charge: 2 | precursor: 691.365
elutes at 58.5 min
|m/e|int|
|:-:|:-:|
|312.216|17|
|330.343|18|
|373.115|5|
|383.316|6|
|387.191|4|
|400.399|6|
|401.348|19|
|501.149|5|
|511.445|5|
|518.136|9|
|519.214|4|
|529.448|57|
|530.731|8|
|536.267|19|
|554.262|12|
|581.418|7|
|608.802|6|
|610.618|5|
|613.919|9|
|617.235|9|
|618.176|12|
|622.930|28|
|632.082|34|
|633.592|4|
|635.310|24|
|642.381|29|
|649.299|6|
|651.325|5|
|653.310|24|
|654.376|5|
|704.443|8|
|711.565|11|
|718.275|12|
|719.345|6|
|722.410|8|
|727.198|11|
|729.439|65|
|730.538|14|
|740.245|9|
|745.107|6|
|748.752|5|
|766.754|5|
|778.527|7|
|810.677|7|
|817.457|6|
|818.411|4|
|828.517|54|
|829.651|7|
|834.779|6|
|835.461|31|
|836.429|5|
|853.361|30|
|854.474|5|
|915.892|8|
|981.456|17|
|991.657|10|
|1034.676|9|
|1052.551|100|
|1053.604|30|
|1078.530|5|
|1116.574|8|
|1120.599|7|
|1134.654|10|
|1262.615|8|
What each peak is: 1052.55 = b(10), 729.44 = y(7), 828.52 = y(8), 853.36 = b(8), 642.38 = y(6), 981.46 = b(9), 1262.62 = b(12), 373.12 = b(4)-H2O
Potential peptides:
* SDTSYVSLKAPLT | 99%
Explained intensity: 33% | Protein match: C-reactive protein (CRP, P02741) | Location: 33-45 | Observed mass: 1380.715 Da

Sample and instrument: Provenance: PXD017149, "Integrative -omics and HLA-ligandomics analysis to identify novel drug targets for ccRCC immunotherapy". The biological material was derived from Homo sapiens. Sample details: material: tumor tissue; clinical group: clear cell renal cell carcinoma; extract: HLA class II peptides (Tü39 and L243 immunoprecipitation). The samples were not digested with a protease. Instrument: LTQ Orbitrap (fragmentation by CID).